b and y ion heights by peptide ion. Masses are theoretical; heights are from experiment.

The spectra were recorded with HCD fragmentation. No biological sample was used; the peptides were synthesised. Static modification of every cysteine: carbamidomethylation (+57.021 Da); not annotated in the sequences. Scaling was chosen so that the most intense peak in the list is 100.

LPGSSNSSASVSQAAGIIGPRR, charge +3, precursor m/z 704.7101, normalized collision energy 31
175.1190 9 y_1
211.1441 12 b_2
268.1656 5 b_3
355.1976 5 b_4
384.7456 3 y_7^2
420.2641 1 y_8^2
442.2296 2 b_5
455.7827 2 y_9^2
485.2943 1 y_4
556.2725 2 b_6
563.3280 6 y_11^2
598.3784 2 y_5
612.8622 4 y_12^2
656.3782 14 y_13^2
691.8968 14 y_14^2
735.4128 31 y_15^2
778.9288 32 y_16^2
801.3737 2 b_9
835.9503 26 y_17^2
839.5210 2 y_8
879.4663 32 y_18^2
888.4058 2 b_10
922.9823 29 y_19^2
951.4930 100 y_20^2
969.5056 2 b_21^2
1000.0194 25 y_21^2

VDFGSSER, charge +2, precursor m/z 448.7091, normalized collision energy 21
175.1190 2 y_1
215.1026 70 b_2
304.1616 1 y_2
341.6614 45 y_6^2
362.1711 7 b_3
391.1936 9 y_3
399.1748 2 y_7^2
419.1925 2 b_4
478.2256 17 y_4
506.2245 1 b_5
535.2471 55 y_5
682.3155 100 y_6
722.2991 1 b_7
797.3424 38 y_7

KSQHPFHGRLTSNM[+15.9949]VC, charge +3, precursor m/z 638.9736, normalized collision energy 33
179.0485 100 y_1
216.1343 1 b_2
278.1169 11 y_2
344.1928 1 b_3
431.7196 1 b_7^2
481.2518 13 b_4
538.2808 1 b_9^2
645.3467 2 b_11^2
688.8627 3 b_12^2
725.3729 2 b_6
745.8842 54 b_13^2
786.3640 1 y_13^2
819.4019 35 b_14^2
862.4318 2 b_7
868.9361 6 b_15^2
893.9092 1 y_15^2

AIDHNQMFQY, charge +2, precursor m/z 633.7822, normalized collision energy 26
182.0812 26 y_1
185.1284 2 b_2
276.1323 27 b_5^2
310.1397 28 y_2
340.1616 5 b_6^2
405.6818 15 b_7^2
437.2143 2 b_4
457.2082 8 y_3
479.2160 16 b_8^2
543.2453 11 b_9^2
551.2573 6 b_5
679.3158 32 b_6
810.3563 100 b_7
957.4247 87 b_8
1082.4360 4 y_8
1085.4833 32 b_9

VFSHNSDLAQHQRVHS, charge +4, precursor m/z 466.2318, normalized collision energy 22
236.1212 1 b_4^2
243.1088 1 y_2
247.1441 4 b_2
293.1426 1 b_5^2
336.6586 1 b_6^2
359.1967 1 y_9^3
382.2015 2 y_6^2
394.1721 1 b_7^2
426.5497 1 y_11^3
446.2308 1 y_7^2
471.2350 1 b_4
481.7494 6 y_8^2
498.2783 1 y_4
507.5833 1 b_13^3
510.2503 18 y_13^3
538.2914 8 y_9^2
539.2610 58 y_14^3
540.6061 1 b_14^3
585.2780 1 b_5
586.2924 1 b_15^3
588.2838 100 y_15^3
595.8049 3 y_10^2
618.7914 1 b_11^2
626.3369 2 y_5
639.3209 4 y_11^2
696.3423 10 y_12^2
760.8713 1 b_13^2
763.3958 1 y_6
764.8718 1 y_13^2
787.3369 1 b_7
808.3878 1 y_14^2
900.4210 1 b_8

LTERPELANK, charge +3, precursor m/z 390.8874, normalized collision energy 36
147.1128 87 y_1
215.1390 11 b_2
261.1557 55 y_2
299.1714 7 b_5^2
332.1928 21 y_3
363.6927 8 b_6^2
414.2403 7 y_7^2
445.2769 9 y_4
478.7616 6 y_8^2
500.2827 2 b_4
529.2855 16 y_9^2
597.3355 15 b_5
671.3723 11 y_6
726.3781 100 b_6
827.4734 3 y_7
956.5160 3 y_8

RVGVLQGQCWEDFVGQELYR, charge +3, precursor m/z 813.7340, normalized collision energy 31
175.1190 11 y_1
256.1768 2 b_2
313.1983 2 b_3
327.2083 1 b_6^2
338.1823 14 y_2
355.7190 1 b_7^2
412.2667 12 b_4
419.7483 2 b_8^2
451.2664 11 y_3
499.7636 8 b_9^2
525.3508 17 b_5
580.3090 11 y_4
592.8033 5 b_10^2
653.4093 23 b_6
657.3246 5 b_11^2
708.3675 11 y_5
710.4308 6 b_7
714.8381 13 b_12^2
765.3890 100 y_6
788.3723 7 b_13^2
838.4894 24 b_8
864.4574 37 y_7
998.5200 20 b_9
1011.5258 16 y_8
1126.5527 27 y_9
1184.5994 7 b_10
1255.5953 14 y_10
1313.6420 3 b_11
1428.6688 9 b_12
1441.6747 5 y_11
1575.7373 3 b_13
1601.7053 1 y_12